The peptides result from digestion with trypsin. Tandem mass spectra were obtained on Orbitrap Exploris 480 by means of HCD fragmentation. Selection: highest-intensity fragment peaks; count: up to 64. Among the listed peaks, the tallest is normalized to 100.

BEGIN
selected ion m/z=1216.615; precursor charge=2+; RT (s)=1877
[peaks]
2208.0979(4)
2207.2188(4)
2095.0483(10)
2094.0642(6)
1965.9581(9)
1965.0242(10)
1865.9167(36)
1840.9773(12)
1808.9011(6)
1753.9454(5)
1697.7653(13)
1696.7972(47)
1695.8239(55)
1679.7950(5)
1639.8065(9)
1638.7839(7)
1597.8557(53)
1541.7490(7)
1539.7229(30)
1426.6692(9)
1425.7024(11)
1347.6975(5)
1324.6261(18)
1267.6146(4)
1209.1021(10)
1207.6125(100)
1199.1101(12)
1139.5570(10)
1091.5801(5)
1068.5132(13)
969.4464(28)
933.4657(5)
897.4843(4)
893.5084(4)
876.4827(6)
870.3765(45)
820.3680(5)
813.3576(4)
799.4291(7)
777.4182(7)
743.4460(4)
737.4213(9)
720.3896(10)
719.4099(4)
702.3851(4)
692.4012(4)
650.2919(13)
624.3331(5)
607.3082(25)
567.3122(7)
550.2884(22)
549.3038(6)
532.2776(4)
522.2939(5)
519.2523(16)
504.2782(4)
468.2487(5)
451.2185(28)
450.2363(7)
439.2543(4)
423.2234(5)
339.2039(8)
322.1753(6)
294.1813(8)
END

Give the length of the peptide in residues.
It contains 24 residues.

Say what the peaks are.
519.2523 [y(5)]; 650.2919 [y(6)]; 813.3576 [y(7)]; 870.3765 [y(8)]; 969.4464 [y(9)]; 1068.5132 [y(10)]; 1139.5570 [y(11)]; 1267.6146 [y(12)]; 1324.6261 [y(13)]; 1425.7024 [y(14)]; 1539.7229 [y(15)]; 1638.7839 [y(16)]; 1695.8239 [y(17)]; 1808.9011 [y(18)]; 1865.9167 [y(19)]; 933.4657 [y(19)²⁺]; 339.2039 [b(3)]; 468.2487 [b(4)]; 567.3122 [b(5)]; 624.3331 [b(6)]; 737.4213 [b(7)]; 893.5084 [b(9)]; 322.1753 [b(3)-NH3]; 450.2363 [b(4)-H2O]; 451.2185 [b(4)-NH3]; 549.3038 [b(5)-H2O]; 550.2884 [b(5)-NH3]; 607.3082 [b(6)-NH3]; 719.4099 [b(7)-H2O]; 720.3896 [b(7)-NH3]; 777.4182 [b(8)-NH3]; 876.4827 [b(9)-NH3]; 1091.5801 [b(11)-NH3]; 1347.6975 [b(14)-NH3]; 1207.6125 [parent-H2O²⁺]; 439.2543 [internal PIEV]

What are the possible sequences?
1. QPIEVGIGVNTGQAVVGYMGSAER [very high]

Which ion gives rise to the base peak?
mz=1207.6125; ion=parent-H2O²⁺; description=the whole peptide after loss of water

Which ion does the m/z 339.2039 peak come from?
It is b(3) at m/z 339.2039: the first 3 residues (QPI), charge 1+.